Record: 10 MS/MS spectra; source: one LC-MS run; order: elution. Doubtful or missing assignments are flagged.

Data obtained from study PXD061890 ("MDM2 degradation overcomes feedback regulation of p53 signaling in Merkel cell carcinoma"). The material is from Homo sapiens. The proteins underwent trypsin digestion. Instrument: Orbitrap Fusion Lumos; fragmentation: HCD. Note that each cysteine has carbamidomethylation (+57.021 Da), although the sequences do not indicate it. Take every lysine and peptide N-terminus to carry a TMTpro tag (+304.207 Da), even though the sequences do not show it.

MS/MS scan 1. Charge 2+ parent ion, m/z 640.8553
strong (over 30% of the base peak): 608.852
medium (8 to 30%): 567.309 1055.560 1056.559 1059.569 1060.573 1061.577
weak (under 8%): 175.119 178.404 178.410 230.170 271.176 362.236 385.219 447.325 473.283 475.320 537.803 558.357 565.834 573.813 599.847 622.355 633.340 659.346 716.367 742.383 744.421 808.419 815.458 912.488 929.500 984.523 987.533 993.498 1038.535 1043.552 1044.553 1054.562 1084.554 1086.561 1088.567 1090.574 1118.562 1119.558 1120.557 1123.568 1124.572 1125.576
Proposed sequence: GLM(+15.99)GEANIR
Conf.: 90%
Modified residues: oxidation on M3 | From protein: General transcription factor 3C polypeptide 3 (GTF3C3, Q9Y5Q9) | Observed mass: 1279.696 Da
Labelled peaks: 175.119: y1; 473.283: y4; 659.346: y6; 362.236: b1; 475.320: b2; 622.355: b3; 808.419: b5; 993.498: b7; 271.176: y2-NH3; 385.219: y3-NH3; 742.383: y7-CH4SO; 558.357: b3-CH4SO; 744.421: b5-CH4SO; 815.458: b6-CH4SO; 929.500: b7-CH4SO; 1088.567: b8-H2O; 447.325: a2; 608.852: parent-CH4SO++

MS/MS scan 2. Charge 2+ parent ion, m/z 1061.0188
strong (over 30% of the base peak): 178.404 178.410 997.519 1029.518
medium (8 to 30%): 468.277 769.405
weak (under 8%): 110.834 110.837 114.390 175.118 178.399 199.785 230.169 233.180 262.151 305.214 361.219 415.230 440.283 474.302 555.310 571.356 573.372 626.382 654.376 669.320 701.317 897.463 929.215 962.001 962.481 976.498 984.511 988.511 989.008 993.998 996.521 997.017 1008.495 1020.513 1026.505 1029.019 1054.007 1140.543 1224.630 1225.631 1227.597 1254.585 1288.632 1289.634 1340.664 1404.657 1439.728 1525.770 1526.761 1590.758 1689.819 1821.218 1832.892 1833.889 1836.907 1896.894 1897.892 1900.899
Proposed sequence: YSVDQENNM(+15.99)M(+15.99)VLVSR
Conf.: 90%
Modified residues: oxidation on M9 and oxidation on M10 | From protein: StAR-related lipid transfer protein 7, mitochondrial (STARD7, Q9NQZ5) | Observed mass: 2120.023 Da
Labelled peaks: 175.118: y1; 262.151: y2; 361.219: y3; 474.302: y4; 573.372: y5; 468.277: b1; 555.310: b2; 654.376: b3; 769.405: b4; 897.463: b5; 1026.505: b6; 1140.543: b7; 1254.585: b8; 1288.632: y11-CH4SO; 1008.495: b6-H2O; 440.283: a1; 626.382: a3; 1029.019: parent-CH4SO++; 305.214: whole tag; 1289.634: y11-CH4SO isotope

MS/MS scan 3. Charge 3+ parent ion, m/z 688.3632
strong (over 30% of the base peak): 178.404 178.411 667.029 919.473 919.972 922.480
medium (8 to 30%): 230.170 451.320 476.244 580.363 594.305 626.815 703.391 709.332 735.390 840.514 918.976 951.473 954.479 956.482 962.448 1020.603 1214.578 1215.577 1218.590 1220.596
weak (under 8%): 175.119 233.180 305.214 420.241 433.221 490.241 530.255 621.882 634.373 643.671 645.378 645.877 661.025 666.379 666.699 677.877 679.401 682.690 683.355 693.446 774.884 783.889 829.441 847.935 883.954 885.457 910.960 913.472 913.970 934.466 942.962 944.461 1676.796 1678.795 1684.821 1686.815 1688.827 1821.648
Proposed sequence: SSDDRNPM(+15.99)FLEK
Conf.: 99%
Modified residues: oxidation on M8 | From protein: G protein-regulated inducer of neurite outgrowth 1 (GPRIN1, Q7Z2K8) | Observed mass: 2062.068 Da
Labelled peaks: 451.320: y1; 580.363: y2; 693.446: y3; 840.514: y4; 677.877: y8++; 735.390: y9++; 594.305: b3; 709.332: b4; 433.221: b5++; 490.241: b6++; 1020.603: y6-CH4SO; 645.877: y8-CH4SO++; 703.391: y9-CH4SO++; 962.448: b6-NH3; 530.255: b7-NH3++; 667.029: parent-CH4SO+++; 682.690: parent-NH3+++; 305.214: whole tag

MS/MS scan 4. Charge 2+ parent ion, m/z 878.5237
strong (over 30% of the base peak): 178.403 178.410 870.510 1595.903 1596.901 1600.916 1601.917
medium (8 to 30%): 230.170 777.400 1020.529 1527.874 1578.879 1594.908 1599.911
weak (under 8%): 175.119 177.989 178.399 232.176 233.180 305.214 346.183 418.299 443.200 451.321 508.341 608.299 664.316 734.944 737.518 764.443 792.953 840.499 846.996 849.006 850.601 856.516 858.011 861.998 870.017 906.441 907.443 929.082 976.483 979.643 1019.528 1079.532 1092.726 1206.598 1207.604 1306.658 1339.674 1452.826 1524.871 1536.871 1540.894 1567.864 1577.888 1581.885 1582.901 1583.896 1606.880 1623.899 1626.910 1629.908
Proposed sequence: KLEIGFNGNR
Conf.: 90%
Modified residues: only the fixed ones | From protein: Transmembrane 9 superfamily member 3 (TM9SF3, Q9HD45) | Observed mass: 1755.033 Da
Labelled peaks: 175.119: y1; 346.183: y3; 664.316: y6; 777.400: y7; 906.441: y8; 1019.528: y9; 737.518: b1; 850.601: b2; 979.643: b3; 1092.726: b4; 443.200: y4-NH3; 305.214: whole tag

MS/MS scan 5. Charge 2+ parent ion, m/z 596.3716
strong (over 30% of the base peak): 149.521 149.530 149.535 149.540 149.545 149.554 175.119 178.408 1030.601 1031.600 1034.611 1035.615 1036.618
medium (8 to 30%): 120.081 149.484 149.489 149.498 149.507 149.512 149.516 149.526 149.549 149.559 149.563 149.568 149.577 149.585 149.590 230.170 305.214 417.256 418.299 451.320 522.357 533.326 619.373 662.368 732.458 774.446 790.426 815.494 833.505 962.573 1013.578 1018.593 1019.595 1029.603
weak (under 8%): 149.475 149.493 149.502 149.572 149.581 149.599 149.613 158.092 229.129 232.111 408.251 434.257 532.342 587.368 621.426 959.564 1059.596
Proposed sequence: LNSLTLAR
Conf.: 90%
Modified residues: only the fixed ones | From protein: Leucine-rich repeat protein SHOC-2 (SHOC2, Q9UQ13) | Observed mass: 1190.729 Da
Labelled peaks: 175.119: y1; 774.446: y7; 418.299: b1; 532.342: b2; 619.373: b3; 732.458: b4; 833.505: b5; 158.092: y1-NH3; 229.129: y2-NH3; 815.494: b5-H2O; 587.368: parent-H2O++; 305.214: whole tag

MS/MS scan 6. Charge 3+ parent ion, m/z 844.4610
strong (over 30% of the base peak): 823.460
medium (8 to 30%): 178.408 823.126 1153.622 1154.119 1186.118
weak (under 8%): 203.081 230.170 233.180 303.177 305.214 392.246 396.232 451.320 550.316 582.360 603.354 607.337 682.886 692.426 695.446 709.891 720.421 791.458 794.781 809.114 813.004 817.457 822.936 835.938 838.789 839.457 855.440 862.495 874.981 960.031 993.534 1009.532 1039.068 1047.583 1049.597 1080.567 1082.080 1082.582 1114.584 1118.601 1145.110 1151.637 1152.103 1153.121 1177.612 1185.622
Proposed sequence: SGTGIAAMSVM(+15.99)RPEQIMK
Conf.: 75%
Could also be: SGTGIAAM(+15.99)SVMRPEQIMK 15%
These differ only in where the modification sits.
From protein: V-type proton ATPase 16 kDa proteolipid subunit c (ATP6V0C, P27449) | Observed mass: 2530.361 Da
Labelled peaks (best match): 451.320: y1; 582.360: y2; 695.446: y3; 1049.597: y6; 603.354: y7++; 392.246: b1; 550.316: b3; 607.337: b4; 720.421: b5; 791.458: b6; 862.495: b7; 993.534: b8; 1080.567: b9; 692.426: a5; 823.126: parent-CH4SO+++; 838.789: parent-NH3+++; 305.214: whole tag

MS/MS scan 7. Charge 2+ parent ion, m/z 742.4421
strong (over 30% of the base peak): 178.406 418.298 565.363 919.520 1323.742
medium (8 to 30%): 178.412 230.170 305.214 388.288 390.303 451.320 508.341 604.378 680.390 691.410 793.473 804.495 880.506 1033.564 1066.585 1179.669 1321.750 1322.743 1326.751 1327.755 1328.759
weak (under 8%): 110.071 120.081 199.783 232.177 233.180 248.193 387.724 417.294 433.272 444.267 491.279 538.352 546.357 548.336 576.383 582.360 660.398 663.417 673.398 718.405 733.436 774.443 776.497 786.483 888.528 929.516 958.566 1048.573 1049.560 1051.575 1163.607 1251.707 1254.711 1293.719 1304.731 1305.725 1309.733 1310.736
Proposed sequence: LWSLDNK
Conf.: 99%
Modified residues: only the fixed ones | From protein: Striatin-4 (STRN4, Q9NRL3) | Observed mass: 1482.870 Da
Labelled peaks: 451.320: y1; 565.363: y2; 680.390: y3; 793.473: y4; 880.506: y5; 1066.585: y6; 418.298: b1; 604.378: b2; 691.410: b3; 804.495: b4; 919.520: b5; 1033.564: b6; 548.336: y2-NH3; 1048.573: y6-H2O; 1049.560: y6-NH3; 673.398: b3-H2O; 786.483: b4-H2O; 390.303: a1; 576.383: a2; 663.417: a3; 776.497: a4; 733.436: parent-H2O++; 305.214: whole tag

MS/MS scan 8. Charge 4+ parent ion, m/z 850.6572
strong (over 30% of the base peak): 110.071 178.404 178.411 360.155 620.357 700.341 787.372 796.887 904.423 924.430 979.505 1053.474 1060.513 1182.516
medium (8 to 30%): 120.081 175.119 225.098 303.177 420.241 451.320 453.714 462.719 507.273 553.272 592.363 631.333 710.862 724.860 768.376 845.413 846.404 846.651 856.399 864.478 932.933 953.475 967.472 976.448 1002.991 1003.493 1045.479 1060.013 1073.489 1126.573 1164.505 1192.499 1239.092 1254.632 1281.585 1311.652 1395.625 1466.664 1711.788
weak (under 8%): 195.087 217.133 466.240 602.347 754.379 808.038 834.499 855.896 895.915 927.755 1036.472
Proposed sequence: DSLPFDFQGHSGPPFANVEEHSFSYGAR
Conf.: 99%
Modified residues: only the fixed ones | From protein: RNA-binding protein 6 (RBM6, P78332) | Observed mass: 3398.600 Da
Labelled peaks: 175.119: y1; 303.177: y3; 466.240: y4; 553.272: y5; 700.341: y6; 787.372: y7; 924.430: y8; 462.719: y8++; 1053.474: y9; 1182.516: y10; 1281.585: y11; 1395.625: y12; 1466.664: y13; 855.896: y15++; 904.423: y16++; 932.933: y17++; 976.448: y18++; 1073.489: y20++; 420.241: b1; 507.273: b2; 620.357: b3; 864.478: b5; 979.505: b6; 1126.573: b7; 1254.632: b8; 1311.652: b9; 724.860: b10++; 768.376: b11++; 796.887: b12++; 845.413: b13++; 967.472: b15++; 1002.991: b16++; 1060.013: b17++; 453.714: y8-H2O++; 1164.505: y10-H2O; 895.915: y16-NH3++; 1036.472: y19-NH3++; 602.347: b3-H2O; 592.363: a3; 846.404: parent-NH3++++; 195.087: int GH; 225.098: int HS; 360.155: int PFD; 110.071: imm. H; 120.081: imm. F; 846.651: parent-NH3++++ isotope; 856.399: y15++ isotope; 1003.493: b16++ isotope; 1060.513: b17++ isotope

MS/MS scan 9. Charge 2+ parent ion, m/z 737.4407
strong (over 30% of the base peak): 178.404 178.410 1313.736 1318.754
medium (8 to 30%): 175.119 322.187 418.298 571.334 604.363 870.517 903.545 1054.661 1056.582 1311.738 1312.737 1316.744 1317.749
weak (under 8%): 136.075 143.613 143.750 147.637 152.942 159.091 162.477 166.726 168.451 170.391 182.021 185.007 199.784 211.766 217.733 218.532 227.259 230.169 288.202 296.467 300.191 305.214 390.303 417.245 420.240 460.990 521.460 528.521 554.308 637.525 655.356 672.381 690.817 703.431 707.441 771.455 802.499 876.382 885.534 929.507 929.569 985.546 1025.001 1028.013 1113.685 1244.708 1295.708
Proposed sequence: LADVVTPLWR
Conf.: 99%
Modified residues: only the fixed ones | From protein: tRNA (uracil-5-)-methyltransferase homolog B (TRMT2B, Q96GJ1) | Observed mass: 1472.867 Da
Labelled peaks: 175.119: y1; 571.334: y4; 672.381: y5; 771.455: y6; 870.517: y7; 985.546: y8; 1056.582: y9; 418.298: b1; 604.363: b3; 703.431: b4; 802.499: b5; 903.545: b6; 1113.685: b8; 554.308: y4-NH3; 655.356: y5-NH3; 885.534: b6-H2O; 390.303: a1; 300.191: int VVT; 159.091: imm. W; 305.214: whole tag

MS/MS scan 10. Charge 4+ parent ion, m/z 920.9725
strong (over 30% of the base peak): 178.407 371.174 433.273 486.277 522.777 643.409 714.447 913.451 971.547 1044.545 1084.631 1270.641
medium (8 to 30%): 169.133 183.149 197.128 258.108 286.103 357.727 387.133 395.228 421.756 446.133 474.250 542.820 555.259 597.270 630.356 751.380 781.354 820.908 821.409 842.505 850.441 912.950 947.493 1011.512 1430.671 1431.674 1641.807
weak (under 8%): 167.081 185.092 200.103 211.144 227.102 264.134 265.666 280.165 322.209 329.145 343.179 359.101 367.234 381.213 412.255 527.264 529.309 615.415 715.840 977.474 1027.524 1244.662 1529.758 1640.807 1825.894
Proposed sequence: GAPLAQELCSESIPVPSPLCPEPPGYTGPVTR
Conf.: 99%
Modified residues: only the fixed ones | From protein: Kinesin-like protein KIF18B (KIF18B, Q86Y91) | Observed mass: 3679.861 Da
Labelled peaks: 529.309: y5; 630.356: y6; 850.441: y8; 947.493: y9; 474.250: y9++; 1044.545: y10; 522.777: y10++; 1270.641: y12; 1430.671: y13; 715.840: y13++; 1640.807: y15; 820.908: y15++; 912.950: y17++; 433.273: b2; 643.409: b4; 714.447: b5; 842.505: b6; 971.547: b7; 1084.631: b8; 1244.662: b9; 1027.524: y10-NH3; 1529.758: b12-H2O; 615.415: a4; 167.081: int PS-H2O; 169.133: int PV-CO; 183.149: int PL-CO; 185.092: int PS; 197.128: int PV; 200.103: int AQ; 211.144: int PL; 227.102: int PE; 258.108: int QE; 329.145: int AQE; 371.174: int PLC; 381.213: int PVPS; 387.133: int CPE; 395.228: int PSPL; 555.259: int PSPLC; 597.270: int PLCPE; 821.409: y15++ isotope; 913.451: y17++ isotope; 1431.674: y13 isotope; 1641.807: y15 isotope